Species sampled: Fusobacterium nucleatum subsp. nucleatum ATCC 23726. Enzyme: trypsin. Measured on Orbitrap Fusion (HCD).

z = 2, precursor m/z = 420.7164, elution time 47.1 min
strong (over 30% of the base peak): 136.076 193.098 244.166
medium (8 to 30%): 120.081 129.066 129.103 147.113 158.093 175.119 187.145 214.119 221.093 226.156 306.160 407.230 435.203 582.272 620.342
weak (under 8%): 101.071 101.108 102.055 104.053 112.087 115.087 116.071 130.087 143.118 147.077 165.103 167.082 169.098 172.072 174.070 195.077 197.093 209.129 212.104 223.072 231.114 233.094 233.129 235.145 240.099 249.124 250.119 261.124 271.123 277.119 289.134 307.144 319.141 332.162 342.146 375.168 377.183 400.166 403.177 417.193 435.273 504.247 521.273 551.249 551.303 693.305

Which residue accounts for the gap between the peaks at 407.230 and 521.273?
The spacing comes out at 114.043. That corresponds to asparagine (N), residue mass 114.043.

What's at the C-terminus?
The residue is lysine (K).

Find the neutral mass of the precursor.
The m/z less the proton mass (1.00728), all multiplied by 2, is 839.418 Da.

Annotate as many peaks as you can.
101.108: immonium K, 129.103: y1-H2O, 130.087: y1-NH3, 136.076: immonium Y, 147.113: y1, 193.098: a2, 214.119: int. VN, 221.093: b2, 226.156: y2-H2O, 233.129: int. YP-CO, 244.166: y2, 261.124: int. YP, 375.168: int. NYP, 377.183: int. YVN, 407.230: y3, 504.247: y4-NH3, 521.273: y4, 620.342: y5

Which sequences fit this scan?
* GYVNYPK: 0.99

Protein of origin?
Elongation factor G (HMPREF3221_00099, A0A133PEA7), residues 141 to 147; number of other genes with the same peptide: 1.

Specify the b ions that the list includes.
b2.

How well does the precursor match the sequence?
The deviation from the calculated m/z of 420.7162 is +0.6 ppm.

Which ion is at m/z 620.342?
Identity of m/z 620.342: y5 - the last 5 residues (VNYPK), charge 1+.